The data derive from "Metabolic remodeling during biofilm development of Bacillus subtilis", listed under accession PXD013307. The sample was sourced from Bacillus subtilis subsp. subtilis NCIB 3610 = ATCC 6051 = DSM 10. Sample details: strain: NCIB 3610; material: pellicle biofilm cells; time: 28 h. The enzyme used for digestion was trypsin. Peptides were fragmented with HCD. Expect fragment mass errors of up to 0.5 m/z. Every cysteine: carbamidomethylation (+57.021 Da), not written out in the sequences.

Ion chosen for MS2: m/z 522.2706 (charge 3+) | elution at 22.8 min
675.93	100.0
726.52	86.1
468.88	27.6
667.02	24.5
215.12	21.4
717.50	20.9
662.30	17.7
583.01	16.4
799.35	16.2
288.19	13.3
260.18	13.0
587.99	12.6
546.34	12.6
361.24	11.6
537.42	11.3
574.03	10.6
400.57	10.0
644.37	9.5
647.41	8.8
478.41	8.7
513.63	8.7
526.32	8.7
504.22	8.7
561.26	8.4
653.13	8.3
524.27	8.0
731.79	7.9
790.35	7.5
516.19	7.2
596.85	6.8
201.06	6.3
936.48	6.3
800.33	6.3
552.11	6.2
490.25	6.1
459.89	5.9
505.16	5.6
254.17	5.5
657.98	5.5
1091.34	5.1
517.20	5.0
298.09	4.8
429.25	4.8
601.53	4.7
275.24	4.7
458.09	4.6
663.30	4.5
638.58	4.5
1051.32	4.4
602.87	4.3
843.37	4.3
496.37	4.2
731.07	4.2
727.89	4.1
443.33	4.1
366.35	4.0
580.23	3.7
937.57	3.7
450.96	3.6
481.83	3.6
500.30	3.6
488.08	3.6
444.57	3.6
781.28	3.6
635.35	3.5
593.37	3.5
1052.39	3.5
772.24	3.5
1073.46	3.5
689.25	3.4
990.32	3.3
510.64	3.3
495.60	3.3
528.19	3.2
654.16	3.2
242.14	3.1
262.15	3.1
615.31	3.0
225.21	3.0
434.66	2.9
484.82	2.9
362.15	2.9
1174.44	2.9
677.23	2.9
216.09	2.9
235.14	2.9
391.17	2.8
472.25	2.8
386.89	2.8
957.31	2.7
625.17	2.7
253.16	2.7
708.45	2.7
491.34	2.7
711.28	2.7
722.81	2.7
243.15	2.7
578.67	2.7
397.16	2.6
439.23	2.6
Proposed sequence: LTGELDHHTAETLK (secure)
PTMs: none
Formula: C67H109N19O24
Mass error: +0.4 ppm
Bond coverage: 12 of 13
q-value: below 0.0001
Organism: Bacillus subtilis
Neutral mass: 1563.790 Da
Interpreted peaks: 260.18: y2 +LK, 361.24: y3 +T, 490.25: y4 +E, 561.26: y5 +A, 662.30: y6 +T, 799.35: y7 +H, 400.57: y7 2+, 936.48: y8 +H, 468.88: y8 2+, 526.32: y9 2+ +D, 583.01: y10 2+ +L, 647.41: y11 2+ +E, 675.93: y12 2+ +G, 726.52: y13 2+ +T, 215.12: b2 +LT, 653.13: b12 2+, 242.14: y2-H2O, 472.25: y4-H2O, 667.02: y12-H2O 2+, 717.50: y13-H2O 2+, 644.37: y6-H2O or b12-H2O 2+, 362.15: y3 isotope, 491.34: y4 isotope, 663.30: y6 isotope, 800.33: y7 isotope, 937.57: y8 isotope